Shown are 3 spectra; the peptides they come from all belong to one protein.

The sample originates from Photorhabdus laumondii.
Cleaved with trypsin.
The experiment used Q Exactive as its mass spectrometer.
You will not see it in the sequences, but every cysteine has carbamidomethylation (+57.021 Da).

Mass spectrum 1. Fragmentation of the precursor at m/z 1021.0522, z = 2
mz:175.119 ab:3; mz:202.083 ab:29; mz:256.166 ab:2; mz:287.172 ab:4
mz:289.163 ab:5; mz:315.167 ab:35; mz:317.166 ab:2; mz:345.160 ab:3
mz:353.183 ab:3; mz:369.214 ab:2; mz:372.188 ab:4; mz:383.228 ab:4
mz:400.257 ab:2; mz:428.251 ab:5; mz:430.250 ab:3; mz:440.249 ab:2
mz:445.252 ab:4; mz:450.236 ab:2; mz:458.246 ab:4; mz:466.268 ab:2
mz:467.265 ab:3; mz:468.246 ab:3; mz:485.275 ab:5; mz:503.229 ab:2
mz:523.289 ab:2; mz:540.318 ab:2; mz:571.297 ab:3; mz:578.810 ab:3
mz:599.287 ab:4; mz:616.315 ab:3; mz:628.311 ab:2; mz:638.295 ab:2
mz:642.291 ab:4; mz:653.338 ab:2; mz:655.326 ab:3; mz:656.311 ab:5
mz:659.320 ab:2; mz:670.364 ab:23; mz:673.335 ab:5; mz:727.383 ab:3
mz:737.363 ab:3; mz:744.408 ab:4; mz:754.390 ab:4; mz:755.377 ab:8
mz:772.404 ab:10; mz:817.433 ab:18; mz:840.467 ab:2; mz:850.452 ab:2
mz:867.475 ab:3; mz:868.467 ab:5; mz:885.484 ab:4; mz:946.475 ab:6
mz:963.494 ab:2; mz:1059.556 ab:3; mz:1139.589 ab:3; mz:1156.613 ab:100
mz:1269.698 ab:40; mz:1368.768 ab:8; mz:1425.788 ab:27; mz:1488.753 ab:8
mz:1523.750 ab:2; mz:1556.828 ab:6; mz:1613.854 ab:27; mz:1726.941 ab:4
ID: SNLIGMGVLPLEFPQGVNR (near certain)
Labelled peaks:
- 1156.613: y10
- 1269.698: y11
- 315.167: b3
- 202.083: b2
- 1613.854: y15
- 1425.788: y13
- 670.364: y6
- 817.433: y7
- 772.404: b8
- 755.377: b8-17
- 1368.768: y12
- 946.475: y8
- 1556.828: y14
- 428.251: b4
- 656.311: b7-17
- 673.335: b7
- 289.163: y2
- 485.275: b5
- 868.467: b9-17
- 754.390: b8-18
- 744.408: a8
- 445.252: y4
- 885.484: b9
- 1726.941: y16
- 287.172: a3
- 599.287: b6-17
- 1139.589: y10-17
- 616.315: b6
- 1059.556: y9
- 175.119: y1
- 345.160: internal GMGV
- 867.475: b9-18
- 655.326: b7-18
- 468.246: b5-17
- 467.265: b5-18
- 578.810: y10^2
- 653.338: y6-17
- 400.257: a4

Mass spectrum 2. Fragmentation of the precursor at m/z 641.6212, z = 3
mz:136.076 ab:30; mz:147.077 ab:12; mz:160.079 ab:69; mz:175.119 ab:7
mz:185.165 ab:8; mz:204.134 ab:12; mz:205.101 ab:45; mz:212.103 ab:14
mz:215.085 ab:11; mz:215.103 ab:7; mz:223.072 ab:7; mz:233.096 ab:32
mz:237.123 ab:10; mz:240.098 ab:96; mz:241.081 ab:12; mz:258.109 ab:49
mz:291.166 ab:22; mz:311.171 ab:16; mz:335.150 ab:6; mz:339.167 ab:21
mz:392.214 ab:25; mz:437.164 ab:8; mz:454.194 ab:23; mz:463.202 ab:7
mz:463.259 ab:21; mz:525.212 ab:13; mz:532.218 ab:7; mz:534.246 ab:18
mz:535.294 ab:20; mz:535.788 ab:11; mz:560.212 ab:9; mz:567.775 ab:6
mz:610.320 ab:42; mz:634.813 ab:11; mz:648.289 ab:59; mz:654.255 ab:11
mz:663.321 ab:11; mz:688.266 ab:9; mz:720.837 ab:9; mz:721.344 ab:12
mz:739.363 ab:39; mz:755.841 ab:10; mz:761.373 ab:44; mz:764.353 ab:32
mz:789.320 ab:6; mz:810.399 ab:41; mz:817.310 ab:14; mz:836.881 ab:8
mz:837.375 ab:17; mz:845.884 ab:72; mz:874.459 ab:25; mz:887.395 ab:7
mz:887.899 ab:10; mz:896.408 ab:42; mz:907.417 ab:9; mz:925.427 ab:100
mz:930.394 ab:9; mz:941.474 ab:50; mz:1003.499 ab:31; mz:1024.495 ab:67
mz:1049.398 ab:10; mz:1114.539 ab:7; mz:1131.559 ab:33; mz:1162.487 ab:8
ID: MTYSDGHQEIINAQCR (near certain)
Labelled peaks:
- 240.098: internal QE-18
- 845.884: y14^2
- 648.289: y5
- 258.109: internal QE
- 205.101: a2
- 761.373: y6
- 896.408: y15^2
- 1131.559: y9
- 764.353: y13^2
- 233.096: b2
- 1003.499: y8
- 136.076: immonium Y
- 874.459: y7
- 534.246: y4
- 837.375: y14-17^2
- 721.344: y12^2 isotope
- 663.321: y11^2
- 634.813: y10^2
- 215.085: b2-18
- 1049.398: b9
- 755.841: y13-17^2
- 887.899: y15-17^2
- 720.837: y12^2
- 836.881: y14-18^2
- 1162.487: b10
- 175.119: y1
- 1114.539: y9-17
- 887.395: y15-18^2
- 335.150: y2

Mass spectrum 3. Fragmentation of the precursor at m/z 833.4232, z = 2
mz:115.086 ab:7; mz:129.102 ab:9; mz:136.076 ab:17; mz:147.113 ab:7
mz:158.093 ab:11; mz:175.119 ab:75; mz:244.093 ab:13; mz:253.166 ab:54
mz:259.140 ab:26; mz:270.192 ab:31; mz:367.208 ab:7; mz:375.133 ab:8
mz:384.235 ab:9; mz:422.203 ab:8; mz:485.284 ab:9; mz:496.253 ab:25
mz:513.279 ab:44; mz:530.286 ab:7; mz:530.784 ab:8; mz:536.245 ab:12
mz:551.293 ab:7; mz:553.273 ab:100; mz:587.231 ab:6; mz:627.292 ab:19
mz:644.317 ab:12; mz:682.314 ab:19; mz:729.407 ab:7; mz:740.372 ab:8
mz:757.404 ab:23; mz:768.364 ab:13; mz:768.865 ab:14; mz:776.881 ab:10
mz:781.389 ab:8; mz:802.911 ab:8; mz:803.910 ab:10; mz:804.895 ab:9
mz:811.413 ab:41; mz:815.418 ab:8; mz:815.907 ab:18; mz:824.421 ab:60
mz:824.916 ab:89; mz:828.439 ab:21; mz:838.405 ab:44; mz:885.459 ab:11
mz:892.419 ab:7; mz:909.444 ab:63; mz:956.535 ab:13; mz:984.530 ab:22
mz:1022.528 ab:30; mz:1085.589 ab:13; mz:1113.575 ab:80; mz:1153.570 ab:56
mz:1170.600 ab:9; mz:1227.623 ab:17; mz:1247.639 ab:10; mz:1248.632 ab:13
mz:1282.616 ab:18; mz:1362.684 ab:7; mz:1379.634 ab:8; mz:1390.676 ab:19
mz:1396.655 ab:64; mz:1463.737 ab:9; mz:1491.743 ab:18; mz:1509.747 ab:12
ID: IRNEMIAGVEGGYTR (near certain)
Labelled peaks:
- 553.273: y5
- 824.916: precursor-17^2
- 1113.575: b10
- 175.119: y1
- 1396.655: y13
- 909.444: y9
- 824.421: precursor-18^2
- 1153.570: y11
- 253.166: b2-17
- 513.279: b4
- 838.405: y8
- 811.413: b7-17
- 270.192: b2
- 1022.528: y10
- 259.140: y2-17
- 496.253: y4
- 757.404: b6
- 984.530: b9
- 828.439: b7
- 627.292: b5-17
- 1390.676: b13
- 682.314: y6
- 1491.743: b14
- 1282.616: y12
- 136.076: immonium Y
- 1227.623: b12
- 768.865: y14-17^2 isotope
- 768.364: y14-17^2
- 956.535: a9
- 1085.589: a10
- 244.093: internal NE
- 536.245: y5-17
- 644.317: b5
- 885.459: b8
- 158.093: y1-17
- 776.881: y14^2
- 384.235: b3
- 1463.737: a14
- 1170.600: b11
- 485.284: a4
- 740.372: b6-17
- 422.203: y3-17
- 375.133: internal NEM
- 1379.634: y13-17
- 781.389: y7
- 367.208: b3-17
- 892.419: y9-17
- 1362.684: a13
- 729.407: a6

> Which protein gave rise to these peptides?
Aconitate hydratase (acnA, Q7N4B7).

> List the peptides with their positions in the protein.
IRNEMIAGVEGGYTR (726-740), SNLIGMGVLPLEFPQGVNR (804-822), MTYSDGHQEIINAQCR (851-866).

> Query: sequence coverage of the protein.
Covered: 50 of 891 residues = 6%.